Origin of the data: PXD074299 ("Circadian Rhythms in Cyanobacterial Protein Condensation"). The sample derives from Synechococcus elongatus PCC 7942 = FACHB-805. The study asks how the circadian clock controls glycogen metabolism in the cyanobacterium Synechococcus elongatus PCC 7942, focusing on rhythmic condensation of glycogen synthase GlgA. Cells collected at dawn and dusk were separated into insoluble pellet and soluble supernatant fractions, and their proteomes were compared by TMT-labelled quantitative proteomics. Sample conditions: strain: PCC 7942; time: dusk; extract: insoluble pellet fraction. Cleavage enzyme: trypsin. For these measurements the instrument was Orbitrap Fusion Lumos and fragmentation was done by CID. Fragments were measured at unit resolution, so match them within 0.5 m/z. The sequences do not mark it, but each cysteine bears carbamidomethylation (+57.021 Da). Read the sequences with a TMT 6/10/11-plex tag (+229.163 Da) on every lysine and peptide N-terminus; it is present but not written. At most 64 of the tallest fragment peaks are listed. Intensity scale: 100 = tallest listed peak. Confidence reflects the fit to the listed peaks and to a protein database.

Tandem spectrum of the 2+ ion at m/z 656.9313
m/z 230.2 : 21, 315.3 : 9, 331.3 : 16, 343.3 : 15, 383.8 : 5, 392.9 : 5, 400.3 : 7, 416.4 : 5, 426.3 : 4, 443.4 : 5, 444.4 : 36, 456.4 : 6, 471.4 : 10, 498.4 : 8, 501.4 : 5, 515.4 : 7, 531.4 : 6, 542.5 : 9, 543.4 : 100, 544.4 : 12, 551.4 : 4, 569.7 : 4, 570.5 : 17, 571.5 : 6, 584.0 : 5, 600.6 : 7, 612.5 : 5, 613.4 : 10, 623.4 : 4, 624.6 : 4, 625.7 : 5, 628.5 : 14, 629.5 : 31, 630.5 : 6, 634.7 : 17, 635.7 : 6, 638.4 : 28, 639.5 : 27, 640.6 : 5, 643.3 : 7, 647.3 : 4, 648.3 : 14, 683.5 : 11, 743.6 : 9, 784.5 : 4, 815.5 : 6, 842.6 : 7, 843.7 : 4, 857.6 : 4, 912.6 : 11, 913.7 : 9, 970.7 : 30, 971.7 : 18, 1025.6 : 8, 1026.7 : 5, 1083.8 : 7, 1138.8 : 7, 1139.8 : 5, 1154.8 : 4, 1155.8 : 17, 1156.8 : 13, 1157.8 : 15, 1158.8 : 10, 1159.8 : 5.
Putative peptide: IGAVLTQILR
Certainty: very strong, 99%
Close rivals: none
Elemental formula: C57[13C]4H110N15[15N]O15; Calculated monoisotopic mass: 1311.8441 Da; Precursor mass error: +3.0 ppm; Cleavages seen: 9 of 9; Protein match: 2-hydroxyacid dehydrogenase-like (Synpcc7942_1347, Q31NJ2); Protein positions: 155-164; Species: Synechococcus elongatus; Order not shown by the fragments: none
Interpreted peaks: a1 = 315.3, b1 = 343.3, b2 = 400.3, a3 = 443.4, b3 = 471.4, a4 = 542.5, b4 = 570.5, b4 isotope = 571.5, y5-H2O = 612.5, y5-NH3 = 613.4, p-H2O^2+ = 648.3, b5 = 683.5, y6 = 743.6, b6 = 784.5, y7 = 842.6, y7 isotope = 843.7, b7 = 912.6, y8 = 913.7, y9 = 970.7, y9 isotope = 971.7, b8 = 1025.6, b8 isotope = 1026.7, b9 = 1138.8, b9 isotope = 1139.8